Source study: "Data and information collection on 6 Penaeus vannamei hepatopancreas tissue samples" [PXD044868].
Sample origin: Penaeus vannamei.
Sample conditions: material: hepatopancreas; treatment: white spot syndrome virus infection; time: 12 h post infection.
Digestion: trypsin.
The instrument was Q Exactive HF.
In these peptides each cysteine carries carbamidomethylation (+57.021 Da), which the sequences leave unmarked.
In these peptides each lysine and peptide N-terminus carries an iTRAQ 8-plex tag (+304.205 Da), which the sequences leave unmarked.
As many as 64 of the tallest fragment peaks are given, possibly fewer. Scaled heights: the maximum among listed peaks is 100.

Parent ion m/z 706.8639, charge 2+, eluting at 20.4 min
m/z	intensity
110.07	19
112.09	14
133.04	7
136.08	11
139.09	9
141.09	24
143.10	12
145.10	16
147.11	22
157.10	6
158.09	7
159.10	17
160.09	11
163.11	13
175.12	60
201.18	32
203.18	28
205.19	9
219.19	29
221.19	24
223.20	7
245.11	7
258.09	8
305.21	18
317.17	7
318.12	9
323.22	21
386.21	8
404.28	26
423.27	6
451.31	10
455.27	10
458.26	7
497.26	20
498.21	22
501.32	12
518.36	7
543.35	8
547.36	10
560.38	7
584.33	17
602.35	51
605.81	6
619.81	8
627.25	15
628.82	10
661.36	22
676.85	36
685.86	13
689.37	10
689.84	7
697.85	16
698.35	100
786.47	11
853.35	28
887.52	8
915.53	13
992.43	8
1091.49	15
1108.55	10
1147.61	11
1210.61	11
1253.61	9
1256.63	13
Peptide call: VRPEEYCR
Confidence: very likely, 95%
Modified residues: only the fixed ones
Formula: C53[13C]7H97N18[15N]O18S
Calculated monoisotopic mass: 1411.7185 Da
Precursor error: -3.7 ppm
Intensity explained: 37%
Protein: EB domain-containing protein (C7M84_007915, A0A3R7PJA8)
Position in protein: 159-166
Organism: Penaeus vannamei
Measured neutral mass: 1411.713 Da
Residues the ladder does not order: P3-E4, Y6-C7
Annotated peaks: y1 at 175.12, y3 at 498.21, y4 at 627.25, y6 at 853.35, b1 at 404.28, b2 at 560.38, b4 at 786.47, b5 at 915.53, b5 2+ at 458.26, b7 2+ at 619.81, y1-NH3 at 158.09, y2-NH3 at 318.12, y7-NH3 at 992.43, b2-NH3 at 543.35, a5 at 887.52, p-H2O 2+ at 697.85, p-NH3 2+ at 698.35, imm(R-NH3) at 112.09, imm(C(cam)) at 133.04, imm(Y) at 136.08